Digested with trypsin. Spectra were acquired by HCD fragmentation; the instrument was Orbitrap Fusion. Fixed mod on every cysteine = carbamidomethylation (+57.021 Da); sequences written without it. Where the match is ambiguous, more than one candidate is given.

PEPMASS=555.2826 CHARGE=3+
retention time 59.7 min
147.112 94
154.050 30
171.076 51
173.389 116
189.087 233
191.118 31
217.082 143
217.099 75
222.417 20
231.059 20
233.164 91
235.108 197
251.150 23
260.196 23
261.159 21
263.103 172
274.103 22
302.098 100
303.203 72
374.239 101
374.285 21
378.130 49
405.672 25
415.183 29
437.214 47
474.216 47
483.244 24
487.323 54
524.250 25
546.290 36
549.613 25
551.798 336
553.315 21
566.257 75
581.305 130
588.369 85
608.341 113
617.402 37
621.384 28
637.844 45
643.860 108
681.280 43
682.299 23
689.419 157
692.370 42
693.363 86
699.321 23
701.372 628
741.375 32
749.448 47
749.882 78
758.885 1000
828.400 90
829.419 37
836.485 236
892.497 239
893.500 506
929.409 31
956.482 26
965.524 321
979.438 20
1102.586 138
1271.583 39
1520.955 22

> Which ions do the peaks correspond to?
mz,ion
147.112,y1+
303.203,y3+
374.239,y4+
487.323,y5+
588.369,y6+
689.419,y7+
836.485,y8+
965.524,y9+
1102.586,y10+
551.798,y10++
608.341,y11++
643.860,y12++
701.372,y13++
758.885,y14++
263.103,b2+
378.130,b3+
692.370,y13-H2O++
749.882,y14-H2O++
405.672,b7-H2O++
235.108,a2+
549.613,prec-NH3+++
231.059,internal-DD
251.150,internal-LH
302.098,internal-DDA
415.183,internal-DDAL
437.214,internal-DALH

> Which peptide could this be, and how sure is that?
FDDALHEFTTIAGVK
P(correct): 0.99

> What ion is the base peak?
m/z: 758.885 | Ion: y14++ | Description: the last 14 residues (DDALHEFTTIAGVK), charge 2+

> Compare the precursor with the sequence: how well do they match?
Theoretical m/z = 555.2824, thus error = +0.4 ppm.

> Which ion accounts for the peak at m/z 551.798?
m/z 551.798 is identified as y10++, representing the last 10 residues (HEFTTIAGVK), charge 2+.

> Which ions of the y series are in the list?
y1, y3, y4, y5, y6, y7, y8, y9, y10, y11, y12, y13 and y14.